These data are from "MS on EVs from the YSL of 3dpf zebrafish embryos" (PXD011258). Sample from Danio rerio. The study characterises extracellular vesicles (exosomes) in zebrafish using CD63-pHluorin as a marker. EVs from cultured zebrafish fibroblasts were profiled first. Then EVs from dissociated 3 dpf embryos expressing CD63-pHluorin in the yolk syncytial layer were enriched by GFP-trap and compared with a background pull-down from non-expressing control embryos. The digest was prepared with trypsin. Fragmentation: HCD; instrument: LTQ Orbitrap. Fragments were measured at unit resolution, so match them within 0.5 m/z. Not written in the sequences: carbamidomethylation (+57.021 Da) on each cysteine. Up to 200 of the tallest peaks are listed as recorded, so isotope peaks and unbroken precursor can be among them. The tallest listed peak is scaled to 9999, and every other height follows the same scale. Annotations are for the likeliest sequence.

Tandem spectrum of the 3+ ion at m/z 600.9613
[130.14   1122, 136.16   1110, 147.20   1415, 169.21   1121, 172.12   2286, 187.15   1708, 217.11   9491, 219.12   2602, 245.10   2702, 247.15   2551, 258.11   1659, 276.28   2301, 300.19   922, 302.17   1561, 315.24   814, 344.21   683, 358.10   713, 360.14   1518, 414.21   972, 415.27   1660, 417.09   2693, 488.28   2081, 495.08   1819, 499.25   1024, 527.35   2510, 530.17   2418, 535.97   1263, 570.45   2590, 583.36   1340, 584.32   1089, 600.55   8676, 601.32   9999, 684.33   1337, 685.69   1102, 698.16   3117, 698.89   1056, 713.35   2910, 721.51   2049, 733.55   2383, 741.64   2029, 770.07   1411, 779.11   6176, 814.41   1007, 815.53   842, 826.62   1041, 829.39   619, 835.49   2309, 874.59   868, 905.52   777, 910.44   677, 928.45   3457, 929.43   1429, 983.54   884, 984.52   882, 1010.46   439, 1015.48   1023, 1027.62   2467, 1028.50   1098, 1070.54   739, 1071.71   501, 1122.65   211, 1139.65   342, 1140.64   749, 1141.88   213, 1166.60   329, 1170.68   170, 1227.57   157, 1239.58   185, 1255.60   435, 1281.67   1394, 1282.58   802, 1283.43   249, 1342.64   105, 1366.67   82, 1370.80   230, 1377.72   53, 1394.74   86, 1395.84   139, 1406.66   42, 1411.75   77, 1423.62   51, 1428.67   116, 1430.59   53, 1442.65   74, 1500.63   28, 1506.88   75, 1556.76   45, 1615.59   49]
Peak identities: y1 +K (147.20), y2 +E (276.28), y4 +PD (488.28), y6 +PK (713.35), y7 +T (814.41), y8 +N (928.45), y9 +V (1027.62), y10 +I (1140.64), y11 +D (1255.60), y12 +D (1370.80), y12++ (685.69), y13++ +A (721.51), y14 +D (1556.76), y14++ (779.11), y15++ +L (835.49), b2 +ML (245.10), b3 +D (360.14), y2-H2O (258.11), y8-H2O (910.44), y9-NH3 (1010.46), y10-H2O (1122.65), y14-H2O++ (770.07), y15-H2O++ (826.62), b10-H2O (1070.54), b10-H2O++ (535.97), a2 (217.11), y8 iso1 (929.43), y9 iso1 (1028.50), b10-H2O iso1 (1071.71)
Match: MLDADDIVNTPKPDEK
ID confidence: 0.99
Modifications: none
Formula: C76H125N19O29S
Theoretical neutral mass: 1799.8611 Da
Cleavages seen: 13 of 15
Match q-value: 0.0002
Protein match: Actinin alpha 3a (actn3a, Q7SYD3)
Observed mass: 1799.862 Da